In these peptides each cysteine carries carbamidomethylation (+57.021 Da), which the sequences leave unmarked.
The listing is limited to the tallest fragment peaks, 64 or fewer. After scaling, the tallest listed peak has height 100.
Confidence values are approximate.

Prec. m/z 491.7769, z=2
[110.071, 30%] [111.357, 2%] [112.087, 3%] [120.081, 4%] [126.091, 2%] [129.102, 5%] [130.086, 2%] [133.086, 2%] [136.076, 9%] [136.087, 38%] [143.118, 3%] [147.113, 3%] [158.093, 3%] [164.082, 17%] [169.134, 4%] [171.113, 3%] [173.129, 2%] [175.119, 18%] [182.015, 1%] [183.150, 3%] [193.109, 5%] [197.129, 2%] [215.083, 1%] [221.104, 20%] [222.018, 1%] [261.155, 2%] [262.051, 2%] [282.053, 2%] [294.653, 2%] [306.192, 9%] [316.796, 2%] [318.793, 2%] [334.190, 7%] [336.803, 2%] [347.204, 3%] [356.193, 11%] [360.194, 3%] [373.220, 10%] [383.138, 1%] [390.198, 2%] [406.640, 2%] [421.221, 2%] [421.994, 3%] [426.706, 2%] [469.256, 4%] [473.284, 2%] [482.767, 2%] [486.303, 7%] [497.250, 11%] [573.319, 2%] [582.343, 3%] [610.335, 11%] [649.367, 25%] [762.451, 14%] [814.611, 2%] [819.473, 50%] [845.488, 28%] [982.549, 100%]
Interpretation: (+26.02)-HGLYLPTR, fairly high
Modified residues: an acetaldehyde adduct on the N-terminus; Calculated mass: 981.5396 Da; Precursor mass error: -0.4 ppm; Matched intensity: 81%; Backbone bonds with an ion: 6 of 7; From protein: Fatty acid synthase (FASN, P49327); Measured neutral mass: 981.539 Da
Peak identities:
[110.071, 30%] [imm. H] [111.357, 2%] [unknown] [112.087, 3%] [imm. R-NH3] [120.081, 4%] [unknown] [126.091, 2%] [unknown] [129.102, 5%] [unknown] [130.086, 2%] [unknown] [133.086, 2%] [unknown] [136.076, 9%] [imm. Y] [136.087, 38%] [a1] [143.118, 3%] [internal GL-CO] [147.113, 3%] [unknown] [158.093, 3%] [y1-NH3] [164.082, 17%] [b1] [169.134, 4%] [unknown] [171.113, 3%] [internal GL] [173.129, 2%] [unknown] [175.119, 18%] [y1] [182.015, 1%] [unknown] [183.150, 3%] [unknown] [193.109, 5%] [a2] [197.129, 2%] [unknown] [215.083, 1%] [unknown] [221.104, 20%] [b2] [222.018, 1%] [unknown] [261.155, 2%] [unknown] [262.051, 2%] [unknown] [282.053, 2%] [unknown] [294.653, 2%] [unknown] [306.192, 9%] [a3] [316.796, 2%] [unknown] [318.793, 2%] [unknown] [334.190, 7%] [b3] [336.803, 2%] [unknown] [347.204, 3%] [unknown] [356.193, 11%] [y3-NH3] [360.194, 3%] [unknown] [373.220, 10%] [y3] [383.138, 1%] [unknown] [390.198, 2%] [unknown] [406.640, 2%] [unknown] [421.221, 2%] [unknown] [421.994, 3%] [unknown] [426.706, 2%] [unknown] [469.256, 4%] [a4] [473.284, 2%] [unknown] [482.767, 2%] [precursor-H2O^2+] [486.303, 7%] [y4] [497.250, 11%] [b4] [573.319, 2%] [unknown] [582.343, 3%] [a5] [610.335, 11%] [b5] [649.367, 25%] [y5] [762.451, 14%] [y6] [814.611, 2%] [unknown] [819.473, 50%] [y7] [845.488, 28%] [unknown] [982.549, 100%] [precursor]

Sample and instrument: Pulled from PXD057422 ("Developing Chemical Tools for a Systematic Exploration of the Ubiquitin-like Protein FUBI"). Origin (species): Homo sapiens. The sample: strain: HEK293T; material: cell lysate pulldown; extract: neutravidin affinity pulldown. The digestion used trypsin. Instrument used: Orbitrap Exploris 480. The software merged each recognised isotope cluster into one peak at charge 1.